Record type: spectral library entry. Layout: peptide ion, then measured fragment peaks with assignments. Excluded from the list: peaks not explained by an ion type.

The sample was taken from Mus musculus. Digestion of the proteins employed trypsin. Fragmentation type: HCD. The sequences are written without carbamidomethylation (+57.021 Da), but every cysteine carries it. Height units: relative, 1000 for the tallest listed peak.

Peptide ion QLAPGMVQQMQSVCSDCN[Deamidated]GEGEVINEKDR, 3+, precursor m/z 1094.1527
225.12:173 = b2-NH3
242.15:457 = b2
257.12:124 = int. QQ
286.12:193 = int. PGM
290.15:115 = y2
295.18:197 = b3-H2O
296.16:240 = b3-NH3
313.19:567 = b3
385.19:161 = int. PGMV
418.24:140 = y3
450.24:216 = b5-NH3
513.25:155 = int. PGMVQ
530.28:120 = y9^2+
547.28:117 = y4
623.31:276 = y11^2+
641.31:148 = int. PGMVQQ
661.33:401 = y5
760.84:97 = y13^2+
774.41:331 = y6
873.48:260 = y7
941.87:89 = y16^2+
1059.55:354 = y9
1188.59:92 = y10
1245.61:1000 = y11
1284.03:104 = y22-NH3^2+
1360.63:290 = y12
1484.62:243 = y26^2+
1520.66:343 = y13
1635.69:76 = y14
1722.72:144 = y15
1882.76:223 = y16
2068.87:144 = y18
Match confidence: 0.99